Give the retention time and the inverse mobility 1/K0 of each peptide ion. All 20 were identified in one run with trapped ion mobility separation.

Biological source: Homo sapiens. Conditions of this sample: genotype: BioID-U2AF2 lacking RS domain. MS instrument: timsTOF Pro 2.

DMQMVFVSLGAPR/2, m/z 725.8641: 86.2 min, 1/K0 1.079
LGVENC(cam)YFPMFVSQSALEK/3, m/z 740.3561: 91.2 min, 1/K0 0.987
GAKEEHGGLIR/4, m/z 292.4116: 24.0 min, 1/K0 0.693
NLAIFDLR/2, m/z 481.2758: 77.5 min, 1/K0 0.858
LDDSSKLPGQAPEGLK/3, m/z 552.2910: 48.2 min, 1/K0 0.906
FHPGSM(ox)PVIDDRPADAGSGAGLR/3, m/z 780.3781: 50.0 min, 1/K0 0.962
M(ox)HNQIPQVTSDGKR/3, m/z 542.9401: 27.2 min, 1/K0 0.847
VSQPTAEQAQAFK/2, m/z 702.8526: 40.4 min, 1/K0 1.016
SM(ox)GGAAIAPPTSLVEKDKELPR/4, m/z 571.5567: 58.1 min, 1/K0 0.955
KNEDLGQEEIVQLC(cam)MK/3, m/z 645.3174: 63.3 min, 1/K0 0.938
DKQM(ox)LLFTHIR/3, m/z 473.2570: 51.0 min, 1/K0 0.798
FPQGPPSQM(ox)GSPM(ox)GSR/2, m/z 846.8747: 37.8 min, 1/K0 1.065
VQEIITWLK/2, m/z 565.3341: 75.7 min, 1/K0 0.935
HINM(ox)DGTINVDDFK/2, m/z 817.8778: 54.7 min, 1/K0 1.067
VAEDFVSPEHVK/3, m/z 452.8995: 44.1 min, 1/K0 0.811
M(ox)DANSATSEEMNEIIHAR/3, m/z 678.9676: 60.0 min, 1/K0 0.958
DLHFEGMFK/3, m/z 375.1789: 65.8 min, 1/K0 0.747
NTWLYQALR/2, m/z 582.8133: 68.9 min, 1/K0 0.927
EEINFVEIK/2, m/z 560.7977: 65.0 min, 1/K0 0.926
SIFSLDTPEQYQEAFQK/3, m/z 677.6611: 83.3 min, 1/K0 0.916